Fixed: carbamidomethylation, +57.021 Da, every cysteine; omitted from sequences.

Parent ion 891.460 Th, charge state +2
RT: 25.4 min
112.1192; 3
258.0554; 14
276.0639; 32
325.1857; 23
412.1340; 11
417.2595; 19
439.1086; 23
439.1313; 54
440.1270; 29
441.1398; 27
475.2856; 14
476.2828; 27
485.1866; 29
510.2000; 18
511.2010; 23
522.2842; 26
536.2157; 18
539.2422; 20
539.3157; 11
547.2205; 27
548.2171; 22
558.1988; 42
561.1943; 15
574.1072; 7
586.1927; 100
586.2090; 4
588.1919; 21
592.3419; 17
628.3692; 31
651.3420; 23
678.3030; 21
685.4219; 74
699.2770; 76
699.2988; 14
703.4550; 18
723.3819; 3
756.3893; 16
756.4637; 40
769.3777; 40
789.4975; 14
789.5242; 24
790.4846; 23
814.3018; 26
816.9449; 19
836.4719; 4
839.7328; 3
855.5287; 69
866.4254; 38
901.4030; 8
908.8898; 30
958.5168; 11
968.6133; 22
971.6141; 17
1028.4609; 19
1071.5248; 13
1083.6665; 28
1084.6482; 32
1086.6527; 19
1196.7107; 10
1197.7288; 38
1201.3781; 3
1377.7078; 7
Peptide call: CDYFIDIVAPINLTK
P(correct): 0.99
Chemical formula: C82H128N18O24S
Monoisotopic mass: 1780.9070 Da
Explained intensity: 40%
Cleavages seen: 9 of 14
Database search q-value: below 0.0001
Protein match: Alpha-1,2-mannosyltransferase ALG9 (ALG9, P53868)
Taxon: Saccharomyces cerevisiae
Precursor neutral mass: 1780.905 Da
Stretches of unproven order: C1-D2, P10-I11, N12-K15
Assignments: y4 475.2856; y6 685.4219; y7 756.4637; y8 855.5287; y9 968.6133; y11 1196.7107; b2 276.0639; b3 439.1313; b4 586.1927; b5 699.2770; b6 814.3018; b2-18 258.0554; a4 558.1988; internal-PIN 325.1857; internal-PINLT 539.3157

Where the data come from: Sample: Saccharomyces cerevisiae. Experimental condition: strain: BY4741; material: isolated vacuoles; genotype: vps35 deletion; time: stationary phase. Proteins were cut into peptides with trypsin. Instrument = timsTOF Pro.